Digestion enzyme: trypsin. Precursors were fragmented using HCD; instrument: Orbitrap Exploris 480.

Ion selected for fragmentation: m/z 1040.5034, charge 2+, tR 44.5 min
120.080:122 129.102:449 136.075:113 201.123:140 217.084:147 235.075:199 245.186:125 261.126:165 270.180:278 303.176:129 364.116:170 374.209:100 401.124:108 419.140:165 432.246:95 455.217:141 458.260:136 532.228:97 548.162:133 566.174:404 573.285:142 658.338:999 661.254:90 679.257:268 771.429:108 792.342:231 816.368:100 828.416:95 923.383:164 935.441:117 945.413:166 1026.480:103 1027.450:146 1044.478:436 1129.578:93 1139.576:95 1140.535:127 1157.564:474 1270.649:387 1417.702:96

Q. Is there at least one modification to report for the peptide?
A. Yes, report oxidation on M12.

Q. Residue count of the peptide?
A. It has 18 residues.

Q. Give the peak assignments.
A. {"y2": 245.186, "b2": 217.084, "b4": 458.260, "b5": 573.285, "b7": 816.368, "b8": 945.413, "b9": 1044.478, "b10": 1157.564, "b11": 1270.649, "b12": 1417.702, "y7-H2O": 792.342, "b9-H2O": 1026.480, "b9-NH3": 1027.450, "b10-NH3": 1140.535, "int. M(+15.99)SE": 364.116, "int. LIM(+15.99)": 374.209, "int. SESD": 419.140}

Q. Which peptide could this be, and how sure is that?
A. SEKIDNEEVLIM(+15.99)SESDIL (prob. 99%)

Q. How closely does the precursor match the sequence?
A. The theoretical m/z is 1040.5037, which gives an error of -0.3 ppm.